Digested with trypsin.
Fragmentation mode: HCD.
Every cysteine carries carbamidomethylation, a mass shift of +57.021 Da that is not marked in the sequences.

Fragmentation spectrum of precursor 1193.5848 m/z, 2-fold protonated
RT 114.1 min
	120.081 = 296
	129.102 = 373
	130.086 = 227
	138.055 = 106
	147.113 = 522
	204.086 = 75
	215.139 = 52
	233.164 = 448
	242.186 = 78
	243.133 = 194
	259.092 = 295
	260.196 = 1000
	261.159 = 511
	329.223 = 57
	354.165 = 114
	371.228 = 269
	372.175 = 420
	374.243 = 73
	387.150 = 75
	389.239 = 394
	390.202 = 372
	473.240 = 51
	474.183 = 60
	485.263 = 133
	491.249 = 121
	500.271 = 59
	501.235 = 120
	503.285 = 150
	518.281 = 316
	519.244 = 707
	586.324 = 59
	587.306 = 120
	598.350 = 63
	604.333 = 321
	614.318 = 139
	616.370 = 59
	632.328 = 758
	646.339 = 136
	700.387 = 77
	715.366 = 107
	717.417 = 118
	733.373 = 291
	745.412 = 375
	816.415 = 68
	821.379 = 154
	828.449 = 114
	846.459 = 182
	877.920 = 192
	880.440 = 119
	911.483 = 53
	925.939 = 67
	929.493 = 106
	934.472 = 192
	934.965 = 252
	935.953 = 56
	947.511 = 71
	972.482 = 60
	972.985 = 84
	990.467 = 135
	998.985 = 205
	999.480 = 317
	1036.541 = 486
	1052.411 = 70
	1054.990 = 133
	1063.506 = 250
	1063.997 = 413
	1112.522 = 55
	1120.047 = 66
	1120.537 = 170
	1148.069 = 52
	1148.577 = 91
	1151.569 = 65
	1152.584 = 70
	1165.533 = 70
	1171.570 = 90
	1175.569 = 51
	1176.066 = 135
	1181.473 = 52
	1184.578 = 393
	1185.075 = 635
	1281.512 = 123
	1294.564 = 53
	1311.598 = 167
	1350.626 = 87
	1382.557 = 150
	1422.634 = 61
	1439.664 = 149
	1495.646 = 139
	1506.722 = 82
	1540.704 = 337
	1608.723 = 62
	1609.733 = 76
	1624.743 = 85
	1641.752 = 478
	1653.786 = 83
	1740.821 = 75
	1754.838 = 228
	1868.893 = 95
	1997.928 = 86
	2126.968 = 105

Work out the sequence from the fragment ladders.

With m/z 1193.5848 and charge 2+, the precursor has a neutral mass of 2385.155 Da.

Series: y; read from: C-terminus; start: water plus a proton (19.018):
y1 147.113: +128.095 = K
y2 260.196: +113.083 = L/I
y3 389.239: +129.043 = E
y4 518.281: +129.042 = E
y5 646.339: +128.058 = Q
y6 733.373: +87.034 = S
y7 880.440: +147.067 = F
y8 1036.541: +156.101 = R
y9 1151.569: +115.028 = D
y10 1311.598: +160.029 = C(+57.02)
y11 1439.664: +128.066 = Q
y12 1540.704: +101.040 = T
y13 1641.752: +101.048 = T
y14 1754.838: +113.086 = L/I
Step from the final y ion to the whole peptide (MH+): 631.32 = an unassigned stretch

For the b series, read from the N-terminus and start from a proton (1.007):
b2 261.159: +260.152 = a gap that could be F + L/I
b3 390.202: +129.043 = E
b4 519.244: +129.042 = E
b5 632.328: +113.084 = L/I
b6 745.412: +113.084 = L/I
b7 846.459: +101.047 = T
b8 947.511: +101.052 = T
b ion 1350.626: +403.115 = an unassigned stretch
b ion 1506.722: +156.096 = R
b ion 1653.786: +147.064 = F
b ion 1740.821: +87.035 = S
b ion 1868.893: +128.072 = Q
b ion 1997.928: +129.035 = E
b ion 2126.968: +129.040 = E
Spacing between the final b ion and MH+ minus water: 241.18 = a gap that could be K + L/I

Together the steps give (260.152 Da)EELLTTQCDRFSQEELK, with each open stretch written as its mass. I and L are not distinguished.

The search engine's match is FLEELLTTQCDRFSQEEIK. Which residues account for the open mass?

FL accounts for the 260.152 gap (calc. 260.152).
The whole peptide comes to 2385.152 Da, against 2385.155 measured.

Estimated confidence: 99%
Annotated peaks: imm F at 120.08, y1-H2O at 129.10, y1-NH3 at 130.09, y1 at 147.11, internal LT at 215.14, a2 at 233.16, y2-H2O at 242.19, internal LE at 243.13, internal EE at 259.09, y2 at 260.20, b2 at 261.16, internal LEE-H2O at 354.17, y3-H2O at 371.23, internal LEE at 372.18, internal QEE at 387.15, y3 at 389.24, b3 at 390.20, internal SQEE at 474.18, internal LEEL at 485.26, a4 at 491.25, y4-H2O at 500.27, b4-H2O at 501.24, y4 at 518.28, b4 at 519.24, a5 at 604.33, b5-H2O at 614.32, b5 at 632.33, y5 at 646.34, y6-H2O at 715.37, a6 at 717.42, y6 at 733.37, b6 at 745.41, y13 2+ at 821.38, b7-H2O at 828.45, b7 at 846.46, y14 2+ at 877.92, y7 at 880.44, b15-H2O 2+ at 925.94, b8-H2O at 929.49, y15 2+ at 934.47, y15 2+ iso1 at 934.97, b8 at 947.51, b16-H2O 2+ at 990.47, y16 2+ at 998.99, y16 2+ iso1 at 999.48, y8 at 1036.54, b17-H2O 2+ at 1054.99, y17 2+ at 1063.51, b17 2+ at 1064.00, y18 2+ at 1120.05, b18 2+ at 1120.54, y9 at 1151.57, p-H2O 2+ at 1184.58, p-NH3 2+ at 1185.08, y10-NH3 at 1294.56, y10 at 1311.60, b11 at 1350.63, y11-NH3 at 1422.63, y11 at 1439.66, b12 at 1506.72, y12 at 1540.70, y13 at 1641.75, b13 at 1653.79, b14 at 1740.82, y14 at 1754.84, b15 at 1868.89, b16 at 1997.93, b17 at 2126.97